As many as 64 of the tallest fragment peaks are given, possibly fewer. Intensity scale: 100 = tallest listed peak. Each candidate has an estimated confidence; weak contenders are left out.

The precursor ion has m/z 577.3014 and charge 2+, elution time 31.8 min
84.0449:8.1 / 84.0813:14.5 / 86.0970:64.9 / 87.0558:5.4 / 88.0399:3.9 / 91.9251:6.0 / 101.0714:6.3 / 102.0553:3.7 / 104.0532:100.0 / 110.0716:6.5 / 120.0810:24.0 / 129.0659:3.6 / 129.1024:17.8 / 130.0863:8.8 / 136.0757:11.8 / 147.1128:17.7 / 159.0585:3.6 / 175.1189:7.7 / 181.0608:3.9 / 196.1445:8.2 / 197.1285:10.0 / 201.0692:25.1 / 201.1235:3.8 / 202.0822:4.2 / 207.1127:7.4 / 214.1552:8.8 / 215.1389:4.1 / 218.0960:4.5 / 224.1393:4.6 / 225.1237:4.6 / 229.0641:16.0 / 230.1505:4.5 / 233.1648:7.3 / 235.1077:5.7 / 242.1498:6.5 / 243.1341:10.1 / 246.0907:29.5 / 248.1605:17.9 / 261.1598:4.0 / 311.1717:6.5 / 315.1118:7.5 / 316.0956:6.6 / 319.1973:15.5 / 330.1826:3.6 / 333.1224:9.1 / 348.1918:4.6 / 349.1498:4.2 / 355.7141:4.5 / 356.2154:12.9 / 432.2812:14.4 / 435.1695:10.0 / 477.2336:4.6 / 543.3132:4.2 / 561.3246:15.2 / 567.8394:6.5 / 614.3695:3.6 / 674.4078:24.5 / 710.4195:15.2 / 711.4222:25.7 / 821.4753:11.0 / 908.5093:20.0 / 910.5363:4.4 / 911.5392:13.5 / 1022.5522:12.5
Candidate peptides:
1) MNSFLELATK - confident, 99%
Modified residues: none
Formula: C51H84N12O16S
Monoisotopic mass: 1152.5849 Da
Error: +2.9 ppm
Matched intensity: 73%
Bonds covered: 9 of 9
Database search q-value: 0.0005
Source protein: Nitroreductase (Cthe_3037, A3DJV4)
Location: 1-10
Organism: Acetivibrio thermocellus
Observed mass: 1152.588 Da
Fragment ions:
ion	m/z
E-H2O immonium	84.0449
K-NH3 immonium	84.0813
L/I immonium	86.0970
N immonium	87.0558
E immonium	102.0553
M immonium	104.0532
F immonium	120.0810
y1-H2O	129.1024
y1-NH3	130.0863
y1	147.1128
internal NS	202.0822
internal SF-CO	207.1127
internal LE-CO	215.1389
a2	218.0960
internal LE-H2O	225.1237
b2-NH3	229.0641
y2-H2O	230.1505
internal FL-CO	233.1648
internal SF	235.1077
internal LE	243.1341
b2	246.0907
y2	248.1605
internal FL	261.1598
b3-H2O	315.1118
b3-NH3	316.0956
y3	319.1973
internal SFL-H2O	330.1826
b3	333.1224
internal SFL	348.1918
internal NSF	349.1498
internal LEL	356.2154
y4	432.2812
internal SFLE	477.2336
y5-H2O	543.3132
y5	561.3246
y6	674.4078
y7	821.4753
y8	908.5093
y9	1022.5522

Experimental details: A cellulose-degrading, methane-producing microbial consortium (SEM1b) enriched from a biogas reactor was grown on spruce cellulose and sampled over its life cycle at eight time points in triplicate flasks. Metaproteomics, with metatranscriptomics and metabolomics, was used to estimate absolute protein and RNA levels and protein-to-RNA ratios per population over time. Conditions of this sample: organism: SEM1b microbial consortium (Ruminiclostridium thermocellum, Coprothermobacter proteolyticus, Methanothermobacter thermautotrophicus and others); material: cells from culture; medium: spruce cellulose medium; time: 13 h. Protein digestion was performed with trypsin. These are HCD spectra acquired on Q Exactive.